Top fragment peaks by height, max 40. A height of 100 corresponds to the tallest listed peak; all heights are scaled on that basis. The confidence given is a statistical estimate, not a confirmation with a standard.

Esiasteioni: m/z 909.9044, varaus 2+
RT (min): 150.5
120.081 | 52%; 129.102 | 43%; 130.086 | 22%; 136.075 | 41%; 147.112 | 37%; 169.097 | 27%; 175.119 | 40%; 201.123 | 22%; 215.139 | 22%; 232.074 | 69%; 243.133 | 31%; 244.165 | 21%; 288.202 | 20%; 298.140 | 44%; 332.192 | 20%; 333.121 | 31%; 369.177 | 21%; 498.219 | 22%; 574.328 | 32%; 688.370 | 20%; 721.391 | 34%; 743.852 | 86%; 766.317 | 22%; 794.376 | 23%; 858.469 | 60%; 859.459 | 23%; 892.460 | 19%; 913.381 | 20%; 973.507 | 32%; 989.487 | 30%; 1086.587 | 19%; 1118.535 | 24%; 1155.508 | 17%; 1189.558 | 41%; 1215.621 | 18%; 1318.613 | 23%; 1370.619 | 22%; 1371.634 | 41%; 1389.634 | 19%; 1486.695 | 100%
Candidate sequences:
  [+43.0058]-GMTPAEAEMHFLENAK: confident
Mods: carbamylation on the N-terminus
Formula: C77H119N21O26S2
Monoisotopic mass: 1817.8077 Da
Precursor error: -7.4 ppm
Intensity explained: 67%
Bonds covered: 10 of 15
Protein: Band 4.1-like protein 3 (EPB41L3, Q9Y2J2)
Protein positions: 276-291
Protein's organism: Homo sapiens
Residues the ladder does not order: G1-M2, M9-H10, F11-E13, N14-A15
Annotation: [(120.081, "immonium F"), (129.102, "y1-H2O"), (130.086, "y1-NH3"), (147.112, "y1"), (169.097, "PA internal"), (201.123, "y2-NH3"), (215.139, "LE-CO internal"), (232.074, "b2"), (243.133, "LE internal"), (298.140, "PAE internal"), (332.192, "y3"), (333.121, "b3"), (369.177, "PAEA internal"), (498.219, "PAEAE internal"), (721.391, "y6"), (743.852, "y13^2+"), (794.376, "y14^2+"), (989.487, "y8"), (1118.535, "y9"), (1189.558, "y10"), (1318.613, "y11"), (1371.634, "y12-H2O"), (1389.634, "y12"), (1486.695, "y13")]

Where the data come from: Source organism: Homo sapiens. Sample conditions: run type: fraction series; strain: HEK293; material: cells; dose: 250 µg peptide; fraction: 02. Digestion enzyme: trypsin. The fragments were produced by HCD.